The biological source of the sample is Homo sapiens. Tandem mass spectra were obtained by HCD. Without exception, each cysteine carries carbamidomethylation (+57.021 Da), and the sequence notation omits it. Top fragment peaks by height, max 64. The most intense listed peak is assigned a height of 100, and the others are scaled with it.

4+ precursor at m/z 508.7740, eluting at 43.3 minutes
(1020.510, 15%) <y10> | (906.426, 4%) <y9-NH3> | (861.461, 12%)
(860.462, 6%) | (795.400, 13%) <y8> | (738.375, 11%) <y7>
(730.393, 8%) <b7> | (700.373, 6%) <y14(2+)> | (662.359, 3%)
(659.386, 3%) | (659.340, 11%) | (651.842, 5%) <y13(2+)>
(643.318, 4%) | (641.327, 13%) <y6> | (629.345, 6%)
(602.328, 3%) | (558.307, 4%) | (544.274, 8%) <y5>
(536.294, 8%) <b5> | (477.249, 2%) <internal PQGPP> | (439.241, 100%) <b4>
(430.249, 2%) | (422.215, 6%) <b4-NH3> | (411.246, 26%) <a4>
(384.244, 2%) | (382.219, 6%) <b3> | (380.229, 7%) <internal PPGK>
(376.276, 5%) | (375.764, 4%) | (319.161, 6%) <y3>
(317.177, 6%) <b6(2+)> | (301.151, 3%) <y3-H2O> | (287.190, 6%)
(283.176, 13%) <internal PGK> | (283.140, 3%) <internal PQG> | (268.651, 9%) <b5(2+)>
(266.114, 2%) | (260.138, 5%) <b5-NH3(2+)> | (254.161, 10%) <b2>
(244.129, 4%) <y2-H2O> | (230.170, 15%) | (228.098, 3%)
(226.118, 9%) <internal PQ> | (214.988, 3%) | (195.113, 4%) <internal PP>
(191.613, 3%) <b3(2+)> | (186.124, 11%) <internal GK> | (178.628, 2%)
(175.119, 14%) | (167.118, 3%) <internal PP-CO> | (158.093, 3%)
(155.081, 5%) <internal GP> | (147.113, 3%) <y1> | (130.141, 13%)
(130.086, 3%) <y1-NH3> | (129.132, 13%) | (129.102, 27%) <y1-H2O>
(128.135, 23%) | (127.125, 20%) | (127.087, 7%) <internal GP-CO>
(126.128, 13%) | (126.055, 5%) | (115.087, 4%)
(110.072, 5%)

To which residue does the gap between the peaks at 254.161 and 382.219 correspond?
Gap of 128.058 observed, consistent with residue mass 128.059 for glutamine (Q).

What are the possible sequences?
RPQGPPPPGKPQGPPPQGDK
ID confidence: 0.99

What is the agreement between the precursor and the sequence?
From the calculated m/z, 508.7735, an error of +0.9 ppm follows.

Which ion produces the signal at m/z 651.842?
At m/z 651.842 the ion is y13(2+), which denotes the last 13 residues (PGKPQGPPPQGDK), charge 2+.

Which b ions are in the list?
b2, b3, b4, b5, b6 and b7.